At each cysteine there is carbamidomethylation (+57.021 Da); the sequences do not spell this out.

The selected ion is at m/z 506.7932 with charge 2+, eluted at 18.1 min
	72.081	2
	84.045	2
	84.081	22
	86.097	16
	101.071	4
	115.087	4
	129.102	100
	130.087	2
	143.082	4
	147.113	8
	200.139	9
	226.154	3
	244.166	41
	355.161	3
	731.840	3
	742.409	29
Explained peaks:
84.081 imm. K-17
129.102 y1-18
130.087 y1-17
147.113 y1
226.154 b2
244.166 y2
Sequence: KPATDGAKPK (moderate, 80%)
Measured neutral mass: 1011.572 Da

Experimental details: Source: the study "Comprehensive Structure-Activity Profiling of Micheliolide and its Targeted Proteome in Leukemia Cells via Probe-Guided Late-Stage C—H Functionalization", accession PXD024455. Biological source: Homo sapiens. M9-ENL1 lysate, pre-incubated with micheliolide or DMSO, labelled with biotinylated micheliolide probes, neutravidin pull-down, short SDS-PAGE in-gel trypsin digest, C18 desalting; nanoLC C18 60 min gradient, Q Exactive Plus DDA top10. Sample conditions: strain: M9-ENL1; material: cell lysate; extract: neutravidin pull-down with biotinylated micheliolide probe. Digestion: trypsin. Instrument: Q Exactive Plus, HCD.